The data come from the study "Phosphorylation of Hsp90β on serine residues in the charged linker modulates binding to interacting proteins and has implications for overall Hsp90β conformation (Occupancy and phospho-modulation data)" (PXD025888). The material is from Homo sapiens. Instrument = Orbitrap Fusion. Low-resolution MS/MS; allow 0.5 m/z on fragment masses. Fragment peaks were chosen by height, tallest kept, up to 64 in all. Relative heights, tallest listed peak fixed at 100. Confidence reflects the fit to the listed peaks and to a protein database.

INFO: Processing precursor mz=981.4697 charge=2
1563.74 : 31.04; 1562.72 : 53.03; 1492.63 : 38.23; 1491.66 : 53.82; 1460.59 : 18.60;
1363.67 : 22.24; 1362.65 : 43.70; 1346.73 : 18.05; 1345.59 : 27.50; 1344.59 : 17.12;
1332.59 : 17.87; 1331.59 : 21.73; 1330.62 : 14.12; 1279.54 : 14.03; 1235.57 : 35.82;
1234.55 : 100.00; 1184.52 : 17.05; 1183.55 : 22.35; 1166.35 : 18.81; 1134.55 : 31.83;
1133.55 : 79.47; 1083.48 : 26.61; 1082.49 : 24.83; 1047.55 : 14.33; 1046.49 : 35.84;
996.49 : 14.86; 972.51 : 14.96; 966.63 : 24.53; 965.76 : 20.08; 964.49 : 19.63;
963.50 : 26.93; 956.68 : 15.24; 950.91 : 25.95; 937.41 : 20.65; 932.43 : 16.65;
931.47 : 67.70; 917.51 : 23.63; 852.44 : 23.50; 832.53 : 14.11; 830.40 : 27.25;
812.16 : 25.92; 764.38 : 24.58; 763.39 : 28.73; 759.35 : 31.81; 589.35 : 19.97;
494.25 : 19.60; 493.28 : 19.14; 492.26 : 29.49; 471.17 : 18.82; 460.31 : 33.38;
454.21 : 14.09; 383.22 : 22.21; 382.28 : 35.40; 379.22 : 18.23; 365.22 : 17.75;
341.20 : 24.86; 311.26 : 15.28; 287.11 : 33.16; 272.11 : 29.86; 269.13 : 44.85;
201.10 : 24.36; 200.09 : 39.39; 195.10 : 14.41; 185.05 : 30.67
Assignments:
| m/z | ion |
|---|---|
| 1234.55 | y12 |
| 1133.55 | y11 |
| 931.47 | y9 |
| 1491.66 | y14 |
| 1562.72 | y15 |
| 269.13 | b3-H2O |
| 1362.65 | y13 |
| 200.09 | b2 |
| 1492.63 | y14+i |
| 1046.49 | y10 |
| 1235.57 | y12+i |
| 382.28 | b4-H2O |
| 460.31 | y4 |
| 287.11 | b3 |
| 1134.55 | y11+i |
| 759.35 | y7 |
| 1563.74 | y15+i |
| 185.05 | y1 |
| 1345.59 | y13-NH3 |
| 830.40 | y8 |
| 1363.67 | y13+i |
| 589.35 | y5 |
| 471.17 | b5 |
| 1346.73 | y13-NH3+i |
| 1344.59 | y13-H2O |
| 932.43 | y9+i |
| 972.51 | parent-H2O(2+) |
| 1047.55 | y10+i |
| 454.21 | b5-NH3 |
Candidates:
* AQSLAEQTSDTAGLESSTR[Label:13C(6)15N(4)] 99%
Modifications: a heavy SILAC label on R19; Chemical formula: C71[13C]6H130N20[15N]4O35; Calculated monoisotopic mass: 1960.9213 Da; Mass error: +1.8 ppm; Bond coverage: 14 of 18; Residues whose order the peaks leave open: A1-Q2, G13-L14, S16-T18